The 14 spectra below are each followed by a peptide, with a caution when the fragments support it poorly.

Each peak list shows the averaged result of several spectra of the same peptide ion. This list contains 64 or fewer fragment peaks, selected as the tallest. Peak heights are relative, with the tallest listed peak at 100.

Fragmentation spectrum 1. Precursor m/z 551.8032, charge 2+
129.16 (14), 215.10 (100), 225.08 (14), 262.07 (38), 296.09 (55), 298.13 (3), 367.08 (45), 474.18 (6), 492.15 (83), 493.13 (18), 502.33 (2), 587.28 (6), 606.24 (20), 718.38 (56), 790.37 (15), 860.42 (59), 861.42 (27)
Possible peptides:
1. ELAALITEDK (90%)
Cleavages seen: 4 of 9
Matched peaks:
mz,ion
129.16,y1-H2O+
215.10,a2+
225.08,b2-H2O+
262.07,y2+
296.09,b3-H2O+
367.08,b4-H2O+
474.18,y4-H2O+
492.15,y4+
493.13,y4+ iso1
587.28,y5-H2O+
718.38,y6+
860.42,y8+
861.42,y8+ iso1

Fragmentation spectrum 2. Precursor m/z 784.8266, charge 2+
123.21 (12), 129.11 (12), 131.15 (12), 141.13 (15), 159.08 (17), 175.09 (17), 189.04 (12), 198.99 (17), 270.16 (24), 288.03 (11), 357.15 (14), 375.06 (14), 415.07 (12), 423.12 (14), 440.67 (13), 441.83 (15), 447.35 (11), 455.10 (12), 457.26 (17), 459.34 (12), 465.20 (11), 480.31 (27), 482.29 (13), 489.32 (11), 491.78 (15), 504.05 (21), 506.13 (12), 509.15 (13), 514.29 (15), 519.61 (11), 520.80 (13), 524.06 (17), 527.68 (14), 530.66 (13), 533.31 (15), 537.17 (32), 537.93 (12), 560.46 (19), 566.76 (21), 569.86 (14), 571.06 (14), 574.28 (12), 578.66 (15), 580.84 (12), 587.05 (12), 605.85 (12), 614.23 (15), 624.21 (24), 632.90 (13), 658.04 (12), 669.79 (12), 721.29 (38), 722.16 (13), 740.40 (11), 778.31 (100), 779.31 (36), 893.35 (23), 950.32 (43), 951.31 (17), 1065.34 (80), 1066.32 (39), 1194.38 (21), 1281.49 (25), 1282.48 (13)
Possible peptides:
1. ASESEN[Deamidated]GDGPSGGFTR (99%)
Cleavages seen: 13 of 15
Matched peaks:
mz,ion
159.08,b2+
175.09,y1+
288.03,b3+
357.15,b4-H2O+
375.06,b4+
423.12,y3+
447.35,y9++
480.31,y4+
504.05,b5+
533.31,y11++
537.17,y5+
624.21,y6+
721.29,y7+
722.16,y7+ iso1
778.31,y8+
779.31,y8+ iso1
893.35,y9+
950.32,y10+
951.31,y10+ iso1
1065.34,y11+
1066.32,y11+ iso1
1194.38,y12+
1281.49,y13+
1282.48,y13+ iso1

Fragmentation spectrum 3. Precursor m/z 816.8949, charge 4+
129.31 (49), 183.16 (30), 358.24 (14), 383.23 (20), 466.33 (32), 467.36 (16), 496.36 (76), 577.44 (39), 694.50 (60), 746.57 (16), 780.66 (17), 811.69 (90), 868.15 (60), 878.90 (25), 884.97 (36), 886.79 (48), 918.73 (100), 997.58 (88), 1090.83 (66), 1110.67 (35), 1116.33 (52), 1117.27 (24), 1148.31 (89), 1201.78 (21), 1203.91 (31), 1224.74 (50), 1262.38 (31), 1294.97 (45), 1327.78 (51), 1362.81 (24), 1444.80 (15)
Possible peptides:
1. ELGLTVLDEDDNDTLLM[Oxidation]HNITSDDIYRK (90%)
Cleavages seen: 11 of 27
Matched peaks:
mz,ion
466.33,y3+
496.36,b5-H2O+
694.50,y5+
811.69,y13++
868.15,y14++
878.90,b16++ or y22-H2O+++
884.97,y22+++
918.73,y15++
997.58,y8+
1090.83,y18++
1110.67,y9+
1148.31,y19++
1224.74,y10+

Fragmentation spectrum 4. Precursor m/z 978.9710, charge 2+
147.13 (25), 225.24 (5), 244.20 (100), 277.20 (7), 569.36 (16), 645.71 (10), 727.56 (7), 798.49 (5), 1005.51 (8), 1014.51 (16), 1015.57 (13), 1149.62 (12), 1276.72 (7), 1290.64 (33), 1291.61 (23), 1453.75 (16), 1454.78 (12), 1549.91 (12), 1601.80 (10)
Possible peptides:
1. ATHVC[Carbamidomethyl]LDC[Carbamidomethyl]GYIYFLPK (90%)
Cleavages seen: 6 of 15
Matched peaks:
mz,ion
147.13,y1+
244.20,y2+
569.36,b5+
645.71,b11++
727.56,b12++
1014.51,b9+
1149.62,a10+
1290.64,b11+
1291.61,b11+ iso1
1453.75,b12+
1454.78,b12+ iso1

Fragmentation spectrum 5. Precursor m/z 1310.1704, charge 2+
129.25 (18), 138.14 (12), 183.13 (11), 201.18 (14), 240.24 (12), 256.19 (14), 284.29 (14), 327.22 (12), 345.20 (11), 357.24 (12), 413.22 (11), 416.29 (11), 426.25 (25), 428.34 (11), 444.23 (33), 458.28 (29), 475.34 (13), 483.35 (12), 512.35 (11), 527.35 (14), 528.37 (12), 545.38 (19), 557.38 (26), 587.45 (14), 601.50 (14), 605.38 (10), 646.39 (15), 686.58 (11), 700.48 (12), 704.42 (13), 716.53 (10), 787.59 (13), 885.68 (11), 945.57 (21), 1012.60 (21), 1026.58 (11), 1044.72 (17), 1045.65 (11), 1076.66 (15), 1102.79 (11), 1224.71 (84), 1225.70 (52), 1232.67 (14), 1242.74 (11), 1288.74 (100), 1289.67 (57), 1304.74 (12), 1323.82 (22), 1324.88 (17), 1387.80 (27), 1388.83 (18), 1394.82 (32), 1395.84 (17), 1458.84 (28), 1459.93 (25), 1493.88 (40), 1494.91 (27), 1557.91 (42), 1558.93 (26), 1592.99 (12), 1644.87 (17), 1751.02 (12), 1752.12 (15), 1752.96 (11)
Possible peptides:
1. AGDTVIFTGTVVAVPDVM[Oxidation]ALTSPGER (99%)
Cleavages seen: 13 of 25
Matched peaks:
mz,ion
129.25,b2+
327.22,b4-H2O+
345.20,b4+
416.29,a5+
426.25,b5-H2O+
444.23,b5+
458.28,y4+
527.35,y5-H2O+
545.38,y5+
557.38,b6+
646.39,y6+
704.42,b7+
787.59,b8-H2O+
945.57,b10-H2O+
1044.72,b11-H2O+
1045.65,b11-H2O+ iso1
1076.66,y10+
1232.67,b13+
1288.74,y12+
1289.67,y12+ iso1
1387.80,y13+
1388.83,y13+ iso1
1458.84,y14+
1459.93,y14+ iso1
1557.91,y15+
1558.93,y15+ iso1

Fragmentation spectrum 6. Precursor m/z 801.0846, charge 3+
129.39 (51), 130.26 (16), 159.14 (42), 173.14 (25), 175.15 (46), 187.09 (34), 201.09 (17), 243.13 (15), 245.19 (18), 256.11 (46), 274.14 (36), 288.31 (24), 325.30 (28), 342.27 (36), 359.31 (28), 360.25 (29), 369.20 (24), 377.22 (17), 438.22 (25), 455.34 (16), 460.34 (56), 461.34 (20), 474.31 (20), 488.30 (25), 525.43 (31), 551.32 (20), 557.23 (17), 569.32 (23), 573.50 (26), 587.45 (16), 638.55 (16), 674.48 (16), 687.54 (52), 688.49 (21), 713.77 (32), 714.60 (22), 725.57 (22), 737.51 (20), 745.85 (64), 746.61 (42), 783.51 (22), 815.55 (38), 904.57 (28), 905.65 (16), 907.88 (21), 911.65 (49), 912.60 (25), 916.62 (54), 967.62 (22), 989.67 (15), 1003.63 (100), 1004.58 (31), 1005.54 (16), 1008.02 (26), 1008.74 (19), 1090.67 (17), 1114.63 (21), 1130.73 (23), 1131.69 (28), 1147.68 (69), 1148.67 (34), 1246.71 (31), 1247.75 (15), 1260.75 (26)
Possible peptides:
1. DASLSLKPVPM[Oxidation]DQSTQNITAIR (99%)
Cleavages seen: 18 of 21
Matched peaks:
mz,ion
159.14,a2+
175.15,y1+
187.09,b2+
256.11,b3-H2O+
274.14,b3+
288.31,y2+
342.27,y3-NH3+
359.31,y3+
369.20,b4-H2O+
460.34,y4+
461.34,y4+ iso1
474.31,b5+
569.32,b6-H2O+ or b11-H2O++
573.50,y5+
587.45,b6+
687.54,y6+
688.49,y6+ iso1
745.85,y13++
815.55,y7+
911.65,b9+
912.60,b9+ iso1
916.62,y8+
1003.63,y9+
1004.58,y9+ iso1
1008.02,y18++
1008.74,b10+
1131.69,y10+
1246.71,y11+
1247.75,y11+ iso1

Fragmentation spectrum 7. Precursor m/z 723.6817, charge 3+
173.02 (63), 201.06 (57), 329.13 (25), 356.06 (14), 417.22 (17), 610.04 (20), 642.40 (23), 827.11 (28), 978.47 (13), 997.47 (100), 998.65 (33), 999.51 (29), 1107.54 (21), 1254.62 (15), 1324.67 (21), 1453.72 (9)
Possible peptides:
1. ATAEGSEAGAAEQPEEPKPATK (60%)
Matched peaks:
mz,ion
173.02,b2+
356.06,b4-NH3+
827.11,y16++
978.47,y9-H2O+
1107.54,y10-NH3+
1324.67,y12+

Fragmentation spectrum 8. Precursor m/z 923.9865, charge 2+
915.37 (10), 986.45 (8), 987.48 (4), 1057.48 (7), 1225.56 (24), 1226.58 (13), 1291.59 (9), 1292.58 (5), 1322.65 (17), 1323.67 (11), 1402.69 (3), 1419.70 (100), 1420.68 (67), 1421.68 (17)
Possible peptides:
1. AAVSVPPPAAAGEQVPTER (90%)
Cleavages seen: 6 of 18
Matched peaks:
mz,ion
915.37,y8+
986.45,y9+
987.48,y9+ iso1
1057.48,y10+
1225.56,y12+
1226.58,y12+ iso1
1322.65,y13+
1323.67,y13+ iso1
1402.69,y14-NH3+
1419.70,y14+
1420.68,y14+ iso1

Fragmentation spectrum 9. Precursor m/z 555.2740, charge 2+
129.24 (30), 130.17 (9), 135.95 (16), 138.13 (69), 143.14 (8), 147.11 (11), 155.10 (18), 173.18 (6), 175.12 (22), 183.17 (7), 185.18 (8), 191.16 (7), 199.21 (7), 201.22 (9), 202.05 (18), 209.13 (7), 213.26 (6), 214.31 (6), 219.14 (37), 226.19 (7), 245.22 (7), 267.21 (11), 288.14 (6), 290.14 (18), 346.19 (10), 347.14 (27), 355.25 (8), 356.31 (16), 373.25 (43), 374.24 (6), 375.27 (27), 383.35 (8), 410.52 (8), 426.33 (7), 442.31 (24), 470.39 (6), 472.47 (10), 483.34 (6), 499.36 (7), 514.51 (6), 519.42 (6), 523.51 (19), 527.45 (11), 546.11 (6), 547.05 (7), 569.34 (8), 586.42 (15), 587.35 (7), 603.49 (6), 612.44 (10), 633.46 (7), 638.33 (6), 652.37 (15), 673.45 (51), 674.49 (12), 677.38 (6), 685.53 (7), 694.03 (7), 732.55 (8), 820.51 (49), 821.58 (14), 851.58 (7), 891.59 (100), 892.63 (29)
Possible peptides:
1. AM[Oxidation]AFSNVPTR (99%)
Cleavages seen: 7 of 9
Matched peaks:
mz,ion
175.12,y1+
191.16,a2+
201.22,b2-H2O+
219.14,b2+
290.14,b3+
355.25,y3-H2O+
356.31,y3-NH3+
373.25,y3+
374.24,y3+ iso1
472.47,y4+
569.34,y5-NH3+
586.42,y5+
587.35,y5+ iso1
638.33,b6+
673.45,y6+
674.49,y6+ iso1
820.51,y7+
821.58,y7+ iso1
891.59,y8+
892.63,y8+ iso1

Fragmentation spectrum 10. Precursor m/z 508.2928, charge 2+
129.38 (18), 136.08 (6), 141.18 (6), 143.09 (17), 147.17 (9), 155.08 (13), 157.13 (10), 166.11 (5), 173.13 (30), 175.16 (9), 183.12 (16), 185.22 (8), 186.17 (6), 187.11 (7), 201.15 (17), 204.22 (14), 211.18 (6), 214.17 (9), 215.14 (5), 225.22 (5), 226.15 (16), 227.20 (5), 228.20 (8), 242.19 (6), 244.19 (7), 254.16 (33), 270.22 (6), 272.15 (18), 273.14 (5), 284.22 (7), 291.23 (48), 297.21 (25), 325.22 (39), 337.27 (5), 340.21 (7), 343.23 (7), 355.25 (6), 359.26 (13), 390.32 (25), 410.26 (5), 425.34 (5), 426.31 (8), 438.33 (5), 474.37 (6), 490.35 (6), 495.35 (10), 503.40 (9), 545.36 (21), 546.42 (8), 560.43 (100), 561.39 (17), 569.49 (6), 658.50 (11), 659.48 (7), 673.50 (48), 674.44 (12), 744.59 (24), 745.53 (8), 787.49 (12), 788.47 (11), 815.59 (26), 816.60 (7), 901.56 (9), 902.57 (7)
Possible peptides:
1. EAAALGLVSGK (99%)
Cleavages seen: 9 of 10
Matched peaks:
mz,ion
147.17,y1+
173.13,a2+
183.12,b2-H2O+
187.11,y2-NH3+
201.15,b2+
204.22,y2+
244.19,a3+
254.16,b3-H2O+
272.15,b3+
291.23,y3+
325.22,b4-H2O+
337.27,y7++
343.23,b4+
390.32,y4+
438.33,b5-H2O+
495.35,b6-H2O+
503.40,y5+
560.43,y6+
561.39,y6+ iso1
673.50,y7+
674.44,y7+ iso1
744.59,y8+
745.53,y8+ iso1
815.59,y9+
816.60,y9+ iso1

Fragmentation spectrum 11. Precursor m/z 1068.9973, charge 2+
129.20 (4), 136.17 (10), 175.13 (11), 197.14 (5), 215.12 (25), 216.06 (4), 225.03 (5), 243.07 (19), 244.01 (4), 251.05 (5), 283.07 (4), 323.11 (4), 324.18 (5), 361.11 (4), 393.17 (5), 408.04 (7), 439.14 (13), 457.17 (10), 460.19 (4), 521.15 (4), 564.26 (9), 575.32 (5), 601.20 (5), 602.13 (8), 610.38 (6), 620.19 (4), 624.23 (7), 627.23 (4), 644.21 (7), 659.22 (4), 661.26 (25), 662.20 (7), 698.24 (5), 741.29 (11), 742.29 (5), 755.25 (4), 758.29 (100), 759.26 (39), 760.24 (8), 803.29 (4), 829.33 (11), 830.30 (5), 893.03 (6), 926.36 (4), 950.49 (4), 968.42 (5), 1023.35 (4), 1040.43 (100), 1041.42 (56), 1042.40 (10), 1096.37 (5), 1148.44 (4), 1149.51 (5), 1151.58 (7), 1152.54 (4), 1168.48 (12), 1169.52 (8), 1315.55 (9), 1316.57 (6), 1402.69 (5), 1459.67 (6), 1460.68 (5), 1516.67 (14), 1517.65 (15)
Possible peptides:
1. ELVDYGGSFQPN[Deamidated]APPPYER (80%)
2. ELVDYGGSFQ[Deamidated]PNAPPPYER (15%)
Matched peaks, assuming the first:
mz,ion
136.17,imm Y
175.13,y1+
215.12,a2+
225.03,b2-H2O+
243.07,b2+
324.18,b3-H2O+
439.14,b4-H2O+
457.17,b4+
521.15,y9++
564.26,y4+
602.13,b5-H2O+
620.19,b5+
644.21,y5-NH3+
659.22,b6-H2O+
661.26,y5+
662.20,y5+ iso1
741.29,y6-NH3+
742.29,y6-NH3+ iso1
758.29,y6+
759.26,y6+ iso1
803.29,b8-H2O+
829.33,y7+
830.30,y7+ iso1
926.36,y8-H2O+
950.49,b9-H2O+
968.42,b9+
1023.35,y9-H2O+
1041.42,y9+
1042.40,y9+ iso1
1096.37,b10+
1151.58,y10-H2O+
1169.52,y10+
1459.67,b14-NH3+
1517.65,y14+

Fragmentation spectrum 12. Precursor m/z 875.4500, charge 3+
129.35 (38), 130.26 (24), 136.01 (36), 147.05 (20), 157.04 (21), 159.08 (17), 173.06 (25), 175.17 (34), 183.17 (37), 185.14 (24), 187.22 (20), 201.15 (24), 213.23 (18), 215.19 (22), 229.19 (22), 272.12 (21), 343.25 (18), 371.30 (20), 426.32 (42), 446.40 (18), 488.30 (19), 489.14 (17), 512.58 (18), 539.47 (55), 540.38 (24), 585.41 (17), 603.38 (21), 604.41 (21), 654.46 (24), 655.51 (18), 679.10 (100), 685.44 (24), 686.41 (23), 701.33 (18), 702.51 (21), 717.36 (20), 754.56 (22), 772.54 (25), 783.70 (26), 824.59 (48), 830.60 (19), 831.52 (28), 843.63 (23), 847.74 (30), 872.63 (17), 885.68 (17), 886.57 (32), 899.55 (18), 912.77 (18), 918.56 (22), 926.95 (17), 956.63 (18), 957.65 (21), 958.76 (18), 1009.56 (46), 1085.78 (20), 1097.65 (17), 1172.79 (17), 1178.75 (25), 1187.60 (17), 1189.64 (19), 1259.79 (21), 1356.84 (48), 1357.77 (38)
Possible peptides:
1. DSSQWLIVEPLPSYGQGLDLPGPR (99%)
Cleavages seen: 11 of 23
Matched peaks:
mz,ion
136.01,imm Y
159.08,imm W
175.17,y1+
185.14,b2-H2O+
272.12,y2+ or b3-H2O+
426.32,y4+
539.47,y5+
540.38,y5+ iso1
654.46,y6+
679.10,y13++
717.36,b6+
824.59,y8+
830.60,b7+
1009.56,y10+
1172.79,y11+
1259.79,y12+
1356.84,y13+
1357.77,y13+ iso1

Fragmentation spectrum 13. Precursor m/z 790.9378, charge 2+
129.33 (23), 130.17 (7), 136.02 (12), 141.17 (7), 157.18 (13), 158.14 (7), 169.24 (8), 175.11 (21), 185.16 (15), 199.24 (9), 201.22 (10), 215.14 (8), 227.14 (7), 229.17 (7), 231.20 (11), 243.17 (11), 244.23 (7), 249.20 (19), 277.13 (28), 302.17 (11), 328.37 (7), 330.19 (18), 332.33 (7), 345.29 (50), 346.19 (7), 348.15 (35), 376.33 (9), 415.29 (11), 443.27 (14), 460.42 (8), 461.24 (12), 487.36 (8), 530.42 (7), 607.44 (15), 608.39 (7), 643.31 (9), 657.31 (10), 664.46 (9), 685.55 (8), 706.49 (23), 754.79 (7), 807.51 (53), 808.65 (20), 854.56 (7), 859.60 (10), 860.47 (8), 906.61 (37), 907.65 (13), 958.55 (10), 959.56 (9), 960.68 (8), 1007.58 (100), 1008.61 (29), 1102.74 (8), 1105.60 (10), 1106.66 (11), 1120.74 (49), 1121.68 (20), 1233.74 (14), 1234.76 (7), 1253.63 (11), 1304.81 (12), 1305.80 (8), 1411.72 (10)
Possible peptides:
1. EFALLTVTVFDGLR (99%)
Cleavages seen: 11 of 13
Matched peaks:
mz,ion
157.18,y1-H2O+
175.11,y1+
249.20,a2+
277.13,b2+
328.37,y3-NH3+
330.19,b3-H2O+
345.29,y3+
348.15,b3+
443.27,b4-H2O+ or y4-NH3+
460.42,y4+
461.24,b4+
607.44,y5+
608.39,y5+ iso1
657.31,b6-H2O+
706.49,y6+
807.51,y7+
808.65,y7+ iso1
906.61,y8+
907.65,y8+ iso1
1007.58,y9+
1008.61,y9+ iso1
1102.74,y10-H2O+
1120.74,y10+
1121.68,b10+
1233.74,y11+
1234.76,y11+ iso1
1304.81,y12+
1305.80,y12+ iso1

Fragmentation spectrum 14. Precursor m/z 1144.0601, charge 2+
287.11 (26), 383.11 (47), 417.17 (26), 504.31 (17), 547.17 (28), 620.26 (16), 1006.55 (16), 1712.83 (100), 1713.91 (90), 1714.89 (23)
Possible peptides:
1. ADGAFIPFADDFEIASVSTSVK (60%)
Matched peaks:
mz,ion
287.11,a4+
417.17,y4-NH3+
504.31,y5-NH3+
547.17,a6+
620.26,y6+
1712.83,y16+
1713.91,y16+ iso1

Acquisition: The sample is from Zea mays. Fragmentation method: HCD. MS2 resolution: low (0.5 m/z tolerance).